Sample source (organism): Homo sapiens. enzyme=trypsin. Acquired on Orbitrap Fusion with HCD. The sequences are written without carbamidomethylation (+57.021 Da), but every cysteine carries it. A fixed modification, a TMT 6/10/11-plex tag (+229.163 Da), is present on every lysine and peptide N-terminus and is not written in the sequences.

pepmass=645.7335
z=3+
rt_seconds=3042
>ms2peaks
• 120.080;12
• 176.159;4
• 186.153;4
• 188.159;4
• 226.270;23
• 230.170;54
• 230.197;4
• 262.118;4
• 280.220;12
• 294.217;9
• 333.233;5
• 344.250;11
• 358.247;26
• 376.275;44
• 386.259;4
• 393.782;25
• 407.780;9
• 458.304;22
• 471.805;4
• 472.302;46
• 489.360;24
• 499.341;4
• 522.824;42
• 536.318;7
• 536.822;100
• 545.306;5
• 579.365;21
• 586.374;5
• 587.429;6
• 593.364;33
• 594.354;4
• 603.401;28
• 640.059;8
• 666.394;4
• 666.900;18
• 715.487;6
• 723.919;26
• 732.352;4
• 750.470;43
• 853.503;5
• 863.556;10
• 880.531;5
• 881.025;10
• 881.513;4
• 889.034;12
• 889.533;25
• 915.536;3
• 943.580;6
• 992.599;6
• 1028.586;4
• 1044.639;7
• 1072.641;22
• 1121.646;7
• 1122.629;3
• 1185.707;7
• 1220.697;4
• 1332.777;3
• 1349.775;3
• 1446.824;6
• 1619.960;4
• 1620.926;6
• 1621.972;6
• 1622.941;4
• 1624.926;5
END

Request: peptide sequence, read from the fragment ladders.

Neutral precursor mass: 1934.179 Da, from m/z 645.7335 at charge 3+.

The y ladder begins at 19.018 (water plus a proton) and is read from the C-terminus:
y1 376.275: +357.257 = K(+229.16)
y2 489.360: +113.085 = L/I
y3 603.401: +114.041 = N
y4 750.470: +147.069 = F
y5 863.556: +113.086 = L/I
y6 992.599: +129.043 = E
y7 1121.646: +129.047 = E
y8 1220.697: +99.051 = V
Taking the last y ion from MH+ leaves 714.49 = maybe K(+229.16) + Q, after taking off the terminal +229.16; order not shown

Series: b; read from: N-terminus; start: a proton (1.007):
b1 587.429: +586.422 = K(+229.16) with the terminal +229.16
b2 715.487: +128.058 = Q
b(n) 1072.641: +357.154 = an unassigned stretch
b(n) 1185.707: +113.066 = L/I
b(n) 1332.777: +147.070 = F
b(n) 1446.824: +114.047 = N
From the last b ion to the whole peptide (MH+ - H2O): 470.35 = maybe K(+229.16) + L/I; order not shown

Match = KQVEEIFNLK, mass (calc.) = 1934.181 Da. Note that the steps do not separate L from I.

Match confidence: confident
Marked peaks: Imm-F at 120.080, cleaved tag at 230.170, int FN at 262.118, b1++ at 294.217, b2++ at 358.247, y1+ at 376.275, b3++ at 407.780, b4++ at 472.302, y2+ at 489.360, b5++ at 536.822, y3-NH3+ at 586.374, b1+ at 587.429, b6++ at 593.364, y3+ at 603.401, parent-NH3+++ at 640.059, b7++ at 666.900, b2+ at 715.487, b8++ at 723.919, y4+ at 750.470, y5+ at 863.556, y6+ at 992.599, a5+ at 1044.639, b5+ at 1072.641, y7+ at 1121.646, b6+ at 1185.707, y8+ at 1220.697, b7+ at 1332.777, b8+ at 1446.824